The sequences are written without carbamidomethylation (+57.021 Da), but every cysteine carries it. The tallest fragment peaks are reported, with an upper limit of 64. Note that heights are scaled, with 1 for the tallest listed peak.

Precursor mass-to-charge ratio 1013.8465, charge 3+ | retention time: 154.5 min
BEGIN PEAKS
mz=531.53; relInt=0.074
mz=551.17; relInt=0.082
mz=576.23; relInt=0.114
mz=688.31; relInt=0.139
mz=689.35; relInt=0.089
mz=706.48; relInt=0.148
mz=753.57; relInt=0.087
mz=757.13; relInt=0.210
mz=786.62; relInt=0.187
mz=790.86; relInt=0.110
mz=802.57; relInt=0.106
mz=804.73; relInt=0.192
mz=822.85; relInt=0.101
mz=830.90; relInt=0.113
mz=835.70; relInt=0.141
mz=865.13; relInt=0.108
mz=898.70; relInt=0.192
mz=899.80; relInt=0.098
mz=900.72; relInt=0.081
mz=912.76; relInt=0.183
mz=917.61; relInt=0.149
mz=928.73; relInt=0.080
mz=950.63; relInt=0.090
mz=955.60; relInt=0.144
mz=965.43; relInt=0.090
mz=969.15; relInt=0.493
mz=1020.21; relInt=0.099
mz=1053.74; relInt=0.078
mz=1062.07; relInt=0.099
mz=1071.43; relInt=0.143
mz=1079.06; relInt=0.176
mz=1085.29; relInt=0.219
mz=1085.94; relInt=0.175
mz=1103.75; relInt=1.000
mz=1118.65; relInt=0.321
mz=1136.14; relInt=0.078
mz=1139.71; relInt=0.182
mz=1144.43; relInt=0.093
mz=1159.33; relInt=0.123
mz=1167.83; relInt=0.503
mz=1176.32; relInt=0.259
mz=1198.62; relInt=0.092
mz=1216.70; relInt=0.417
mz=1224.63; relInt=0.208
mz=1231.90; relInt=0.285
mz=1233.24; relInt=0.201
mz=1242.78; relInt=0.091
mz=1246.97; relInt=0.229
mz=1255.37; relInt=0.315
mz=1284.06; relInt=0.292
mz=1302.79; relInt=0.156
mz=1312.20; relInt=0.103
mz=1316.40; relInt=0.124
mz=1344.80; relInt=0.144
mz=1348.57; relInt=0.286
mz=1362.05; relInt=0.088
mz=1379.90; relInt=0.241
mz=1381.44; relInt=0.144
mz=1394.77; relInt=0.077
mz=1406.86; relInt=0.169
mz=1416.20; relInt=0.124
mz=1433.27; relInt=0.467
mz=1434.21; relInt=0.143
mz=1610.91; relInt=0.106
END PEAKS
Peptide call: QVYMALPQGDKVQAMYIWIDGTGEGLR - near certain
Chemical formula: C136H211N35O40S2
Theoretical neutral mass: 3038.4994 Da
Precursor mass error: +6.0 ppm
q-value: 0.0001
Protein: Glutamine synthetase (GLUL, P15103)
Taxon: Bos taurus
Observed mass: 3038.518 Da
Identified fragments: [(531.53, "y5"), (804.73, "y8"), (917.61, "y9"), (1216.70, "y11"), (1379.90, "y12"), (1167.83, "y21++"), (1406.86, "y25++"), (706.48, "b6"), (1231.90, "b11"), (912.76, "b16++"), (1062.07, "b18++"), (1118.65, "b19++"), (1176.32, "b20++"), (1255.37, "b22++"), (1284.06, "b23++"), (1348.57, "b24++"), (1433.27, "b26++"), (786.62, "b7-NH3 or y8-H2O"), (969.15, "y17++ or b17++"), (1103.75, "y10 or b10")]

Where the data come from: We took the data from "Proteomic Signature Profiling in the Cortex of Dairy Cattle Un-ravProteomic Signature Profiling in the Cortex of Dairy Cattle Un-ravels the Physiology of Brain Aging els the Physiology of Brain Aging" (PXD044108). The analysed material came from Bos taurus. Sample conditions: material: brain cortex; health: healthy; treatment: aged (16-24 years). Cleaved with trypsin. The instrument was LTQ Orbitrap, and the fragmentation method was CID. The fragment scans are low resolution (about ±0.5 m/z).